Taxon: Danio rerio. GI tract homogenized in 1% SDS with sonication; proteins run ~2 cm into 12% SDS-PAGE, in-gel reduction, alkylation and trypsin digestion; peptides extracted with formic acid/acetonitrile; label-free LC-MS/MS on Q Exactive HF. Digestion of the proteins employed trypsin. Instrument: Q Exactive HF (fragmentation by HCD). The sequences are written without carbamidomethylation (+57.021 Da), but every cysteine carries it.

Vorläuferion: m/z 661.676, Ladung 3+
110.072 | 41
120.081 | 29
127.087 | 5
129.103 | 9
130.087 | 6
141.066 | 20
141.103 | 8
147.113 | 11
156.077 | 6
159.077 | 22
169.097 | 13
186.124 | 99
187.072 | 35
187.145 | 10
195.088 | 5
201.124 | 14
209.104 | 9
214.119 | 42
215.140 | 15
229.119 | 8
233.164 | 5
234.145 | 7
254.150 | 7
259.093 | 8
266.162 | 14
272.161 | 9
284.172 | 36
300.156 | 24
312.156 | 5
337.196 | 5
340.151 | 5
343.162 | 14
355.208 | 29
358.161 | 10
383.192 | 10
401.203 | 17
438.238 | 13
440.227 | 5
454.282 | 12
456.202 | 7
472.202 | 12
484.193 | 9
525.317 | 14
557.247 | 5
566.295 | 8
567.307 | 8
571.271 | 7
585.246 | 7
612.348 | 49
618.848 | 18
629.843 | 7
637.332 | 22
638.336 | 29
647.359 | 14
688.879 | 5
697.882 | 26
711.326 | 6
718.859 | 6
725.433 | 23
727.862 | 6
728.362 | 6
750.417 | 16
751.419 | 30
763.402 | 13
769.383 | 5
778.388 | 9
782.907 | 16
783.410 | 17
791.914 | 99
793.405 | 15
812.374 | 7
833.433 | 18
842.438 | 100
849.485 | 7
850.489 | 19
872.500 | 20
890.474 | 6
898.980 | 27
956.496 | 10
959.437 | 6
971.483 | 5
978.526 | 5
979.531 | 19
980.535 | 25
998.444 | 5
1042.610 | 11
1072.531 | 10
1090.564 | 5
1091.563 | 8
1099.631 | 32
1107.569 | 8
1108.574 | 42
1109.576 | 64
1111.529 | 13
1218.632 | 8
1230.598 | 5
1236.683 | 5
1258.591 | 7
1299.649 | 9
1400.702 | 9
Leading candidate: ADLTGMTGHGGLFLSAVAHK (confidence 99%)
Protein match: Leukocyte elastase inhibitor isoform X1 (serpinb1, A0AC58I2K6); Stretches of unproven order: none
Ion assignments: 110.072: imm H, 120.081: imm F, 129.103: y1-H2O, 130.087: y1-NH3, 147.113: y1, 159.077: a2, 187.072: b2, 187.145: int(LT-CO), 195.088: int(GH), 201.124: int(LS), 209.104: int(AH), 215.140: int(LT), 229.119: int(DL), 266.162: y2-H2O, 272.161: a3, 284.172: y2, 300.156: b3, 355.208: y3, 383.192: b4-H2O, 401.203: b4, 454.282: y4, 525.317: y5, 612.348: y6, 618.848: y12 2+, 647.359: y13 2+, 688.879: y14-H2O 2+, 697.882: y14 2+, 725.433: y7, 763.402: y15 2+, 782.907: y16-H2O 2+, 783.410: y16-H2O 2+ iso1, 791.914: y16 2+, 833.433: y17-H2O 2+, 842.438: y17 2+, 872.500: y8, 890.474: y18-NH3 2+, 898.980: y18 2+, 956.496: y19 2+, 998.444: b11, 1042.610: y10, 1099.631: y11, 1111.529: b12, 1230.598: a13, 1236.683: y12, 1258.591: b13